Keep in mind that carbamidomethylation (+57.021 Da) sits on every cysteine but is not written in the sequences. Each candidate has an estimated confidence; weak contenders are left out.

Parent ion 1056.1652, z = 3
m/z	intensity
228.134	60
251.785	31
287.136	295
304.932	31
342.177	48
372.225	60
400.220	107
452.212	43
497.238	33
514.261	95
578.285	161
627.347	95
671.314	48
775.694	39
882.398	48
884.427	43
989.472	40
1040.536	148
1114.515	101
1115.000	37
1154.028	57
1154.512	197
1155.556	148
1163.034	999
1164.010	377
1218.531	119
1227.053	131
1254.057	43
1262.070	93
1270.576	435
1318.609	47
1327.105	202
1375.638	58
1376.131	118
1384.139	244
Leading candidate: TANINLSQPSYSKYEEADDRGNVSHQSR
Assignment confidence: fairly confident, 90%
Also possible: nothing close
Modifications: none | Molecular formula: C131H204N42O50 | Theoretical neutral mass: 3165.4711 Da | Error: +0.8 ppm | Bonds covered: 13 of 27 | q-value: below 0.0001 | From protein: PDZ and LIM domain protein Zasp (DPMN_030916, A0A9D4RGT9) | Residues: 152-179 | Protein's organism: Dreissena polymorpha
Ion assignments:
y_20^2+ 1163.034
y_11 1270.576
b_3 287.136
y_24^2+ 1384.139
y_23^2+ 1327.105
y_20-NH3^2+ 1154.512
y_10^2+ 578.285
y_10 1155.556
y_9 1040.536
y_21^2+ 1227.053
y_21-NH3^2+ 1218.531
y_24-NH3^2+ M+1 1376.131
b_4 400.220
y_19^2+ 1114.515
b_6 627.347
b_5 514.261
y_22-NH3^2+ 1262.070
int. NI 228.134
a_4 372.225
y_24-NH3^2+ 1375.638
y_20-H2O^2+ 1154.028
y_12^2+ 671.314
int. NIN 342.177
y_23-NH3^2+ 1318.609
y_8 884.427
y_17^2+ 989.472
b_5-NH3 497.238

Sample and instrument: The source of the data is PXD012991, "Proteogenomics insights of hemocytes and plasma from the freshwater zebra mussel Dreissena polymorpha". Origin (species): Dreissena polymorpha. Cleavage enzyme: trypsin. Source instrument: Q Exactive.